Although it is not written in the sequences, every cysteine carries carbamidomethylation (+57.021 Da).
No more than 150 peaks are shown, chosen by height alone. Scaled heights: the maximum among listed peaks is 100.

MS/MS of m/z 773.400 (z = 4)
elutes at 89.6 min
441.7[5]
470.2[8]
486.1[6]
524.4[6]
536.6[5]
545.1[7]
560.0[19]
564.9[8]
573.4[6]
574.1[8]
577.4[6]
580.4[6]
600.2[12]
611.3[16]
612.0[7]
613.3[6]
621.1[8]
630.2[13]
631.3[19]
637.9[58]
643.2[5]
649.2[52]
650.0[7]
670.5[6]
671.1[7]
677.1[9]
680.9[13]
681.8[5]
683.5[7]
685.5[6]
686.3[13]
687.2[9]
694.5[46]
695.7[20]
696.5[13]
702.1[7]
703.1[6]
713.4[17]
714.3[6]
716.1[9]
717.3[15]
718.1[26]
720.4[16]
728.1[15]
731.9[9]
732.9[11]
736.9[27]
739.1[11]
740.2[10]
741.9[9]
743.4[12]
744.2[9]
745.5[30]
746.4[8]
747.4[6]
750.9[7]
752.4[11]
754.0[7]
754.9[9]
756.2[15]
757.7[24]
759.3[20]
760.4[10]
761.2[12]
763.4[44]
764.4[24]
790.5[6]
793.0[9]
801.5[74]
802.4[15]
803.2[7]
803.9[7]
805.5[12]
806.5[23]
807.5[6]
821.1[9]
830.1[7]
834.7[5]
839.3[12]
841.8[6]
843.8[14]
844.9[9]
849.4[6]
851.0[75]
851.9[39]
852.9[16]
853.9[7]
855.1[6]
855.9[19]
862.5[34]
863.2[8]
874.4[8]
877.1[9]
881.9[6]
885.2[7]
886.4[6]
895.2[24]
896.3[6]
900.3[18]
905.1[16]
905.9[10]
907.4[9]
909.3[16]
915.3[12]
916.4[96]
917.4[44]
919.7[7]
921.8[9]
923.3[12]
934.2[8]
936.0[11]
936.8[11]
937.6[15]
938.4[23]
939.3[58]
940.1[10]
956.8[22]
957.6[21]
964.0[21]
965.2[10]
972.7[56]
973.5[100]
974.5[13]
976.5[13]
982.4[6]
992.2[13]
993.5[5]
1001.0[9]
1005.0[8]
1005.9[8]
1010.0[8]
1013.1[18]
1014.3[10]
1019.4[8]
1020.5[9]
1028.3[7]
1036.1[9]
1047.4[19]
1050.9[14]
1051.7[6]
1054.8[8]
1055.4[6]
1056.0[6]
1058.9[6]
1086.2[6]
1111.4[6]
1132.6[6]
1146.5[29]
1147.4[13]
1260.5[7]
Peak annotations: 637.9 -> y12²⁺, 694.5 -> y13²⁺, 801.5 -> y15²⁺, 851.0 -> y16²⁺, 916.4 -> y17²⁺, 972.7 -> y18²⁺, 649.2 -> y18³⁺, 470.2 -> b4, 670.5 -> b6, 1146.5 -> b10, 745.5 -> b13²⁺, 909.3 -> b16²⁺, 1010.0 -> b18²⁺, 1147.4 -> b10 13C
Sequence: KVLETVFDDVIMVDVLDSGDSAHLTLMK - 0.99
Modifications: none
Stretches of unproven order: K1-E4, T5-V6, F7-V10, D14-V15, D17-S18, G19-K28

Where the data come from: Digestion of the proteins employed trypsin. Fragmented by CID. Fragment masses are of low resolution, good to about 0.5 m/z.